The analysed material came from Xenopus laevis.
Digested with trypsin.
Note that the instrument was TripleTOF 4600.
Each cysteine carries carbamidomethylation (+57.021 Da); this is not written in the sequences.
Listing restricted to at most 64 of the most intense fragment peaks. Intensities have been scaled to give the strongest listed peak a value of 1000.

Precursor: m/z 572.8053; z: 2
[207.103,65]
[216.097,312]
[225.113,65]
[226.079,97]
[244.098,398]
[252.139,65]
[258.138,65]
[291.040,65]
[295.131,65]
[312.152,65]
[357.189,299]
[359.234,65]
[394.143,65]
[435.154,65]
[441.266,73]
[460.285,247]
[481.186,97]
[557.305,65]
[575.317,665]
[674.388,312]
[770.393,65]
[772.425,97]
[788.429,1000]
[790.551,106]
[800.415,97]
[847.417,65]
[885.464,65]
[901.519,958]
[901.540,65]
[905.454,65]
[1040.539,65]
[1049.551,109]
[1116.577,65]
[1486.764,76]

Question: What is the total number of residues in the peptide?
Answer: The peptide is 10 residues long.

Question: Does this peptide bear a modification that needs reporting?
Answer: No modifications to list.

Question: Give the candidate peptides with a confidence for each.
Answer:
  NEINVDTLAR [confident]

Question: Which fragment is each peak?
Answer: 216.097 = a2, 226.079 = b2-H2O, 244.098 = b2, 359.234 = y3, 460.285 = y4, 557.305 = y5-H2O, 575.317 = y5, 674.388 = y6, 788.429 = y7, 901.519 = y8

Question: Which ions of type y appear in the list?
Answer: y3, y4, y5, y6, y7 and y8.

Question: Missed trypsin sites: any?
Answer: No.